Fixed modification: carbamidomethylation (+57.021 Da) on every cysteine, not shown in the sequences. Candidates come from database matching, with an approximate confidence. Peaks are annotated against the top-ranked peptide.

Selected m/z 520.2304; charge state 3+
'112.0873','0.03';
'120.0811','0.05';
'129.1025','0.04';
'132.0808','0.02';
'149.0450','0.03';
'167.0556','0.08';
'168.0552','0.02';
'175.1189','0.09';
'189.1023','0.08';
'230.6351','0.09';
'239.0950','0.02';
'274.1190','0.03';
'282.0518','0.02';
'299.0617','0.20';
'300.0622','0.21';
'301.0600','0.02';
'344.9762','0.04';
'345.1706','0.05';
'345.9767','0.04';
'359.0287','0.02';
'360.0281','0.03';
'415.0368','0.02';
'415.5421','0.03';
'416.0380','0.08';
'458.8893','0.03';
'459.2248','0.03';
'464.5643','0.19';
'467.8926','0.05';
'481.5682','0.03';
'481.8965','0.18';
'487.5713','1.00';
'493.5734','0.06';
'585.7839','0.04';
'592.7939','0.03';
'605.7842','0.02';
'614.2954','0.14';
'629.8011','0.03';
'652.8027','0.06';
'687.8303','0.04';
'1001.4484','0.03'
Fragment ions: nothing assigned
Candidates: unknown
Neutral mass: 1557.669 Da

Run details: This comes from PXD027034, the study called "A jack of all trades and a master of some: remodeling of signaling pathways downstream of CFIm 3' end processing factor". Species sampled: Homo sapiens. Conditions of this sample: material: cultured cells (cell line). Measurements were performed with Q Exactive HF as the instrument.